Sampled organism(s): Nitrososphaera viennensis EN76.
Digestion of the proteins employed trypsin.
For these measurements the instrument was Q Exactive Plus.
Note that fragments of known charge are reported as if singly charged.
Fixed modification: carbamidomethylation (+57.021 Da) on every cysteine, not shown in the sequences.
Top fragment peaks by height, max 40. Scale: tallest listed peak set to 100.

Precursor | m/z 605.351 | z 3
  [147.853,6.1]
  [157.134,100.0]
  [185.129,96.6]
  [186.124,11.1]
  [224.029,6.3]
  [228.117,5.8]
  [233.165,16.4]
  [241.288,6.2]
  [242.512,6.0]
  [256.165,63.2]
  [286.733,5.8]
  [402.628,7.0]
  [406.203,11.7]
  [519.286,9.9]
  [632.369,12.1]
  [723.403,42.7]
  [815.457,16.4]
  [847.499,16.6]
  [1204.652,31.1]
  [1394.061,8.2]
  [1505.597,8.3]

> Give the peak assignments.
y4 406.203 | y5 +L 519.286 | y6 +I 632.369 | y8 +SK 847.499 | y11 +DEI 1204.652 | y13^2 +LQ 723.403 | y15^2 +AI 815.457 | b2 +AL 185.129 | b3 +A 256.165 | a2 157.134

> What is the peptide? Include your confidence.
1) ALAILQDEISKILGSSR: 0.99

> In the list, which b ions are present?
b2 and b3.

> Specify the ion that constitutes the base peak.
Peak at m/z 157.134, assigned a2: the first 2 residues (AL), charge 1+, minus CO.